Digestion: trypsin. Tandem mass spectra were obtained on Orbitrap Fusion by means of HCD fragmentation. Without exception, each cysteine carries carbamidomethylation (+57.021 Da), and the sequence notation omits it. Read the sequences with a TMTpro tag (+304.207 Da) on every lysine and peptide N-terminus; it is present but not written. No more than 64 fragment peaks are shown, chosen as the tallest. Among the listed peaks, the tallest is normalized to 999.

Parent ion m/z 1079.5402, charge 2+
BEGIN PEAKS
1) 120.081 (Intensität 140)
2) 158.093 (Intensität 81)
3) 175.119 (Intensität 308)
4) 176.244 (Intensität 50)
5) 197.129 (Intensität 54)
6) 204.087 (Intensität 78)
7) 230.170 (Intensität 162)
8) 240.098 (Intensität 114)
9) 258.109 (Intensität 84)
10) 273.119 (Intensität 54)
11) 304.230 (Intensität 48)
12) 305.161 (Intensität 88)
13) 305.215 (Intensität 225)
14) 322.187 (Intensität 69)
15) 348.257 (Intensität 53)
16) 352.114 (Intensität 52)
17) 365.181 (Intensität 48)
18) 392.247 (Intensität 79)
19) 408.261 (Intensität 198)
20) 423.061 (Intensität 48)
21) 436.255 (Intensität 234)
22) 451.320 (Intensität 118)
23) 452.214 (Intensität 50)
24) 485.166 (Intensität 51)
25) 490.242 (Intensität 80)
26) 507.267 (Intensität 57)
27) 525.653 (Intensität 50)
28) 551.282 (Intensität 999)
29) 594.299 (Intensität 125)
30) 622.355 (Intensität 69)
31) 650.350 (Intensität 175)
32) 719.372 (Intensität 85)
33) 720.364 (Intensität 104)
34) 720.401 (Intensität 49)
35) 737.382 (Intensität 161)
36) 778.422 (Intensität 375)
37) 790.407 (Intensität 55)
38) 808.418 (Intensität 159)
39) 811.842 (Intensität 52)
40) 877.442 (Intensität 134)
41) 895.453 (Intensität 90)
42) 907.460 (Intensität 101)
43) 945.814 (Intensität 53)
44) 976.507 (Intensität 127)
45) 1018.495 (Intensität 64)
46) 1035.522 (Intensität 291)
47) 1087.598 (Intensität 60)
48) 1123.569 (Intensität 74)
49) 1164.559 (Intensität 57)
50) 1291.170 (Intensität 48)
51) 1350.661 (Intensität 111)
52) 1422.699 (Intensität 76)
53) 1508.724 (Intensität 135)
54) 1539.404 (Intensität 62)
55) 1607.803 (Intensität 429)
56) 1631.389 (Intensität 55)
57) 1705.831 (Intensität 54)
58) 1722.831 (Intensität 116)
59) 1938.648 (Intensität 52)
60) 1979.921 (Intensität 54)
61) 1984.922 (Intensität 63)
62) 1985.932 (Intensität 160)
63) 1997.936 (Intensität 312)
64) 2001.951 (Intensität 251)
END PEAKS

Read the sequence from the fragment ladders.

The precursor appears at m/z 1079.5402 with charge 2+; its neutral mass is 2157.066 Da.

y ions, from the C-terminus, starting at water plus a proton (19.018):
y1 175.119: +156.101 = R
y2 322.187: +147.068 = F
y4 507.267: +185.080 = a gap consistent with A + N, or G + Q
y5 594.299: +87.032 = S
y7 778.422: +184.123 = a gap consistent with A + L/I
y8 907.460: +129.038 = E
y9 1035.522: +128.062 = Q
y10 1164.559: +129.037 = E
y12 1350.661: +186.102 = a gap consistent with S + V
y14 1508.724: +158.063 = a gap consistent with A + S, or G + T
y15 1607.803: +99.079 = V
y16 1722.831: +115.028 = D
The gap from the last y ion to the whole peptide (MH+) is 435.24, which corresponds to M with the terminal +304.21

From a start of one proton (1.007), the b ions read from the N-terminal end:
b1 436.255: +435.248 = M with the terminal +304.21
b2 551.282: +115.027 = D
b3 650.350: +99.068 = V
b4 737.382: +87.032 = S
b5 808.418: +71.036 = A
b6 895.453: +87.035 = S
b8 1123.569: +228.116 = a gap consistent with D + L/I, or E + V

Given the precursor mass, the b ion at 895.453 and the y ion at 1164.559 break bonds that are 99.07 apart: V

The steps fix MDVSASVEQE(184.123 Da)S(185.080 Da)FR, where a mass stands for residues that they leave open.

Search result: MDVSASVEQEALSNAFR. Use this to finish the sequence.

AL accounts for the 184.123 gap (calc. 184.121).
NA accounts for the 185.080 gap (calc. 185.080).
Peptide mass: 2157.070 Da (calculated).

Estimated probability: 99%
Interpreted peaks:
- 175.119: y1 +R
- 322.187: y2 +F
- 507.267: y4 +NA
- 594.299: y5 +S
- 778.422: y7 +AL
- 907.460: y8 +E
- 1035.522: y9 +Q
- 1164.559: y10 +E
- 1350.661: y12 +SV
- 1508.724: y14 +SA
- 1607.803: y15 +V
- 1722.831: y16 +D
- 436.255: b1 +M
- 551.282: b2 +D
- 650.350: b3 +V
- 737.382: b4 +S
- 808.418: b5 +A
- 895.453: b6 +S
- 1123.569: b8 +VE
- 158.093: y1-NH3
- 305.161: y2-NH3
- 490.242: y4-NH3
- 1018.495: y9-NH3
- 719.372: b4-H2O
- 790.407: b5-H2O
- 877.442: b6-H2O
- 976.507: b7-H2O
- 408.261: a1
- 622.355: a3
- 240.098: int. EQ-H2O
- 258.109: int. EQ
- 273.119: int. SNA
- 120.081: imm. F
- 305.215: tag ion